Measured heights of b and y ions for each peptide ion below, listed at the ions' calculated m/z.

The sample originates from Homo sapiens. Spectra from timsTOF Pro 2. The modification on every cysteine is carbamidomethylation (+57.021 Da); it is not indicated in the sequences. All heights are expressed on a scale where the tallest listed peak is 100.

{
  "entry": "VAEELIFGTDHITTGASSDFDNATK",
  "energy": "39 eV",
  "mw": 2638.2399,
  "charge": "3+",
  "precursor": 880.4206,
  "m_z": [300.155, 429.198, 433.241, 492.717, 542.282, 655.366, 695.336, 802.435, 810.363, 859.456, 871.933, 897.395, 919.414, 984.427, 992.948, 1049.490, 1055.464, 1106.032, 1112.485, 1170.553, 1213.533, 1235.074, 1270.593, 1314.581, 1564.724],
  "i": [100, 27, 59, 51, 23, 24, 55, 18, 16, 41, 8, 30, 58, 6, 53, 56, 15, 40, 34, 53, 29, 62, 51, 49, 49],
  "ion": ["b3", "b4", "y4", "y9^2+", "b5", "b6", "y6", "b7", "y7", "b8", "b17^2+", "y8", "y18^2+", "y9", "y19^2+", "y20^2+", "y10", "y21^2+", "y11", "y22^2+", "y12", "y23^2+", "y24^2+", "y13", "y15"]
}

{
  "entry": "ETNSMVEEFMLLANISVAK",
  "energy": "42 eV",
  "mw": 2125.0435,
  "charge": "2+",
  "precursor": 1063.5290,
  "m_z": [317.218, 345.140, 404.250, 432.173, 517.334, 563.213, 631.377, 662.281, 702.414, 791.324, 815.499, 920.367, 928.583, 1059.623, 1067.435, 1198.475, 1206.692, 1311.560, 1335.734, 1424.644, 1464.777, 1495.681],
  "i": [48, 41, 57, 43, 8, 100, 39, 56, 37, 52, 64, 41, 73, 46, 36, 34, 36, 10, 30, 14, 21, 31],
  "ion": ["y3", "b3", "y4", "b4", "y5", "b5", "y6", "b6", "y7", "b7", "y8", "b8", "y9", "y10", "b9", "b10", "y11", "b11", "y12", "b12", "y13", "b13"]
}

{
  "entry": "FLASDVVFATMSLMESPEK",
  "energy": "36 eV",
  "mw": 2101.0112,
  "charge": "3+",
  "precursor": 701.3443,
  "m_z": [373.208, 534.256, 589.283, 633.324, 720.323, 732.393, 833.407, 879.461, 920.439, 921.437, 1051.480, 1051.546, 1152.527, 1370.633],
  "i": [48, 100, 67, 69, 58, 39, 18, 11, 35, 29, 35, 47, 35, 21],
  "ion": ["y3", "b5", "y5", "b6", "y6", "b7", "y7", "b8", "y8", "y17^2+", "y9", "b10", "y10", "y12"]
}

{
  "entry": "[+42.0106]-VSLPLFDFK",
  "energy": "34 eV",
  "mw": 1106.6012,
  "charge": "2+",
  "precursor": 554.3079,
  "m_z": [342.202, 669.361, 766.413, 879.497, 966.529],
  "i": [100, 86, 90, 46, 78],
  "ion": ["b3", "y5", "y6", "y7", "y8"]
}

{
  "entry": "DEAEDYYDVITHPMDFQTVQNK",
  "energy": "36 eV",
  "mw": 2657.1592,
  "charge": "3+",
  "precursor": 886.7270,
  "m_z": [245.077, 316.114, 389.214, 445.157, 488.283, 560.183, 589.330, 604.292, 672.822, 723.247, 723.346, 779.888, 829.422, 840.348, 886.310, 886.935, 897.862, 968.467, 979.484, 1001.337, 1049.999, 1100.406, 1107.512, 1110.525, 1172.034, 1207.552, 1207.578, 1344.636, 1445.684],
  "i": [61, 70, 100, 52, 30, 22, 40, 48, 24, 48, 30, 49, 13, 35, 13, 44, 35, 53, 5, 32, 33, 20, 62, 26, 6, 35, 38, 32, 8],
  "ion": ["b2", "b3", "y3", "b4", "y4", "b5", "y5", "y10^2+", "y11^2+", "b6", "y12^2+", "y13^2+", "y14^2+", "b14^2+", "b7", "y15^2+", "b15^2+", "y16^2+", "y8", "b8", "y17^2+", "b9", "y18^2+", "y9", "y19^2+", "y20^2+", "y10", "y11", "y12"]
}

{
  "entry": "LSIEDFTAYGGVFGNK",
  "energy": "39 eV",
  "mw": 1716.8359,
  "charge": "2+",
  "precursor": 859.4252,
  "m_z": [261.156, 318.177, 443.250, 465.246, 558.277, 621.336, 678.357, 705.345, 806.393, 841.420, 877.430, 912.457, 1013.505, 1040.494, 1160.573, 1275.600, 1404.643, 1604.759],
  "i": [48, 41, 42, 61, 55, 18, 100, 48, 29, 47, 27, 66, 54, 14, 77, 31, 13, 22],
  "ion": ["y2", "y3", "b4", "y4", "b5", "y6", "y7", "b6", "b7", "y8", "b8", "y9", "y10", "b9", "y11", "y12", "y13", "y15"]
}

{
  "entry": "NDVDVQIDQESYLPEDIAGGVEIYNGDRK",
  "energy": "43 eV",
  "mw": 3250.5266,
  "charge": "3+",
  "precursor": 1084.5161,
  "m_z": [303.214, 329.146, 444.173, 475.262, 543.241, 575.796, 639.826, 671.299, 784.384, 866.929, 899.411, 923.471, 994.495, 1048.518, 1156.512, 1177.069, 1207.607, 1234.582, 1243.544, 1291.125, 1355.154, 1404.688, 1511.736, 1519.691],
  "i": [39, 37, 46, 31, 43, 53, 100, 7, 26, 33, 26, 54, 45, 30, 31, 14, 22, 46, 15, 39, 27, 42, 44, 16],
  "ion": ["y2", "b3", "b4", "y4", "b5", "y10^2+", "y12^2+", "b6", "b7", "y16^2+", "b8", "y17^2+", "y8", "y19^2+", "b10", "y21^2+", "y11", "y22^2+", "b11", "y23^2+", "y24^2+", "y25^2+", "y27^2+", "b13"]
}

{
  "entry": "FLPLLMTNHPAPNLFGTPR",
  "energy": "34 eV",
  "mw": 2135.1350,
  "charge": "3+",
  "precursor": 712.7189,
  "m_z": [535.293, 577.309, 584.381, 711.368, 833.430, 901.489, 938.499, 1069.579],
  "i": [56, 63, 21, 70, 65, 61, 100, 44],
  "ion": ["y10^2+", "y5", "b5", "y13^2+", "y15^2+", "y8", "y17^2+", "y10"]
}

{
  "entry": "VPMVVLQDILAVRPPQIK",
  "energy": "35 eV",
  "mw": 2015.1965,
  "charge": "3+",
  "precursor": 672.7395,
  "m_z": [427.237, 511.329, 526.306, 582.361, 625.385, 738.462, 745.956, 795.490, 837.531, 845.025, 908.568, 910.545, 1021.652, 1134.736, 1249.763],
  "i": [47, 50, 23, 50, 30, 33, 63, 100, 32, 35, 48, 96, 9, 44, 31],
  "ion": ["b4", "y9^2+", "b5", "y5", "y11^2+", "y6", "y13^2+", "y14^2+", "y7", "y15^2+", "y8", "y16^2+", "y9", "y10", "y11"]
}

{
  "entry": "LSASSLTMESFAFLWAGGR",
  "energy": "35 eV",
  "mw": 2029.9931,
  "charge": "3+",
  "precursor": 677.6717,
  "m_z": [359.193, 360.199, 546.278, 659.362, 660.356, 686.329, 793.395, 806.431, 877.468, 920.439, 1007.471, 1024.536, 1111.568],
  "i": [26, 100, 86, 37, 81, 21, 50, 67, 34, 8, 53, 60, 29],
  "ion": ["b4", "y4", "y5", "y6", "b7", "y12^2+", "y14^2+", "y7", "y8", "b9", "b10", "y9", "y10"]
}

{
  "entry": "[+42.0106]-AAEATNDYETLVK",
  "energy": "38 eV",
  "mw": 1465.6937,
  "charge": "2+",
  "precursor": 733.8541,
  "m_z": [246.181, 385.172, 486.219, 867.446, 981.489, 1082.536, 1153.573],
  "i": [100, 47, 75, 45, 42, 44, 42],
  "ion": ["y2", "b4", "b5", "y7", "y8", "y9", "y10"]
}

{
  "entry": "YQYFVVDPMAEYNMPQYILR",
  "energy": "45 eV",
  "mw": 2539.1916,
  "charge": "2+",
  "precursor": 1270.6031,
  "m_z": [292.129, 455.193, 602.261, 692.409, 701.329, 789.462, 800.398, 915.425, 920.502, 1197.609, 1625.781],
  "i": [73, 100, 77, 70, 67, 24, 67, 63, 70, 80, 14],
  "ion": ["b2", "b3", "b4", "y5", "b5", "y6", "b6", "b7", "y7", "y9", "y13"]
}

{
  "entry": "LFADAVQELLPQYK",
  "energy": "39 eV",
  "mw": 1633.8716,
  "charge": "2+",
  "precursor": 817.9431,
  "m_z": [261.160, 310.176, 438.235, 447.224, 518.261, 535.287, 617.329, 648.372, 745.388, 761.456, 874.430, 890.498, 987.515, 1018.557, 1100.599, 1117.625, 1188.662, 1303.689, 1374.726],
  "i": [27, 86, 51, 52, 59, 100, 71, 64, 67, 52, 79, 63, 62, 86, 47, 29, 72, 56, 44],
  "ion": ["b2", "y2", "y3", "b4", "b5", "y4", "b6", "y5", "b7", "y6", "b8", "y7", "b9", "y8", "b10", "y9", "y10", "y11", "y12"]
}

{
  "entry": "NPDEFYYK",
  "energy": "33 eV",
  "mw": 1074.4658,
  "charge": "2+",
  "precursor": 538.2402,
  "m_z": [212.103, 310.176, 456.173, 473.239, 620.308, 749.350, 864.377, 961.430],
  "i": [100, 90, 74, 55, 33, 70, 23, 19],
  "ion": ["b2", "y2", "b4", "y3", "y4", "y5", "y6", "y7"]
}